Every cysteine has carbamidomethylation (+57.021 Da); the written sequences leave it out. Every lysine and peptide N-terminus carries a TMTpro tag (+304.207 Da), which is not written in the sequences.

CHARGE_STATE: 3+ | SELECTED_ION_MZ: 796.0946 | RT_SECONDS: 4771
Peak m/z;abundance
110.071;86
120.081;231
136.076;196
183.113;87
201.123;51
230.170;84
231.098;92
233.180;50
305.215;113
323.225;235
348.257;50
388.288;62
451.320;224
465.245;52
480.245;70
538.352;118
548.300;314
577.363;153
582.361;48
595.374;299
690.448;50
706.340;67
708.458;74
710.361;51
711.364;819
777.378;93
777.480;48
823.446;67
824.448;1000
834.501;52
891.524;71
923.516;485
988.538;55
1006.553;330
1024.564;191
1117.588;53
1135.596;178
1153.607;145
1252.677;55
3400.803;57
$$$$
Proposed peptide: GADYLVTEVENGGS(-18.01)LGSK, 90%
Mods: dehydration on S14
Formula: C92[13C]14H170N22[15N]4O35
Backbone bonds with an ion: 14 of 17
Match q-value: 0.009
Neutral mass: 2385.262 Da
Identified fragments: b5 = 824.448 | b4 = 711.364 | b6 = 923.516 | b7-H2O = 1006.553 | b3 = 548.300 | y3 = 595.374 | y1 = 451.320 | Imm-Y = 136.076 | b7 = 1024.564 | b8-H2O = 1135.596 | y3-H2O = 577.363 | b8 = 1153.607 | y2 = 538.352 | intact tag = 305.215 | int. TE = 231.098 | int. S(-18.01)L = 183.113 | y4 = 708.458 | y7 = 891.524 | b9 = 1252.677 | y8-NH3 = 988.538 | y9-NH3 = 1117.588 | y6 = 834.501 | int. VT = 201.123 | y4-H2O = 690.448 | y5 = 777.480

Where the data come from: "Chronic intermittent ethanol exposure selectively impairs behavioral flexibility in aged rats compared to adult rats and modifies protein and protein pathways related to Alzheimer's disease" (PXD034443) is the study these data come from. The sample was prepared from Rattus norvegicus. Conditions of this sample: material: hippocampus; time: aged (70 weeks old at start); tmt mix: ethanol gavage and water gavage rats; fraction: 21. Proteins were digested with trypsin. Data were collected on Q Exactive HF.